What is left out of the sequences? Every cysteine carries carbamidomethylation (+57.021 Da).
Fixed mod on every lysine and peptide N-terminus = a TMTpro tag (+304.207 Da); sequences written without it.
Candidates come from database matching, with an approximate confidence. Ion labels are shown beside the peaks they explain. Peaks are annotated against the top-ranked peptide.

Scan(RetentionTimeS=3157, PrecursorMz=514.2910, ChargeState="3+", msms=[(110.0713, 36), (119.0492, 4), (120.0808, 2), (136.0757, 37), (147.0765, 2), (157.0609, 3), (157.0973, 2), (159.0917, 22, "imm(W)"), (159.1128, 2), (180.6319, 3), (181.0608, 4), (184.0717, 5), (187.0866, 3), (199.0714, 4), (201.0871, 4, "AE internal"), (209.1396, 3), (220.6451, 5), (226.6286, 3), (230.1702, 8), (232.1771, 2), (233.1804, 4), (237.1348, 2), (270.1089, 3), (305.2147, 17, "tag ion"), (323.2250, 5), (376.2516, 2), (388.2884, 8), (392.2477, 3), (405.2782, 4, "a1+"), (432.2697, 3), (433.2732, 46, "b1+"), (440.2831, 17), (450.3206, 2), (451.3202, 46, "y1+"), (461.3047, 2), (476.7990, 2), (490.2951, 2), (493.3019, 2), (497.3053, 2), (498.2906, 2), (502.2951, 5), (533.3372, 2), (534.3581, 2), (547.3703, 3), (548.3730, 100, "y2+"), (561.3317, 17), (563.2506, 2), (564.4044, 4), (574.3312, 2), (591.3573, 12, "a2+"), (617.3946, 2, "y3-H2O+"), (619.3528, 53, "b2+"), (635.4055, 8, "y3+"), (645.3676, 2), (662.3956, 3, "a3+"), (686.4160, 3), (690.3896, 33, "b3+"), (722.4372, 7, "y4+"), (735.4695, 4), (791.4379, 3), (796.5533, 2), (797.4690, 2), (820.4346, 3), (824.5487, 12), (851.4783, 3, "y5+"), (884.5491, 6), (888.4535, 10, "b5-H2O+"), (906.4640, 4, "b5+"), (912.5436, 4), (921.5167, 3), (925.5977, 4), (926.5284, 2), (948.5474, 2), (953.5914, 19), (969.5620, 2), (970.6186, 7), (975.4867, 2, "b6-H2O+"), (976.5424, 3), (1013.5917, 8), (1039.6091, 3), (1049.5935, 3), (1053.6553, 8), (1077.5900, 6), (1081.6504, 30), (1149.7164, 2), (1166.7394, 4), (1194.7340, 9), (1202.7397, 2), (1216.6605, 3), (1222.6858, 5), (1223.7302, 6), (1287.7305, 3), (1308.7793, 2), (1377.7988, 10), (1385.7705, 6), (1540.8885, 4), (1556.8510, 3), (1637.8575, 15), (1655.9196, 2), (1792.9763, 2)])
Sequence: QWAESSPK
P(correct): 99%
Also possible: none close
Chemical formula: C57[13C]14H111N13[15N]4O20
Theoretical neutral mass: 1539.8542 Da
Precursor error: -2.0 ppm
Cleavages seen: 7 of 7
Order not fixed by the main ion series: none

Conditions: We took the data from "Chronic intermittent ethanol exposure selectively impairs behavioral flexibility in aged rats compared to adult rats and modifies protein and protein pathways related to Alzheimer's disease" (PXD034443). The sample under study is from Rattus norvegicus. Conditions of this sample: material: hippocampus; time: young adult (8 weeks old at start); tmt mix: ethanol gavage and water gavage rats; fraction: 4. Proteins were proteolysed with trypsin. Measurements were performed with Q Exactive HF as the instrument.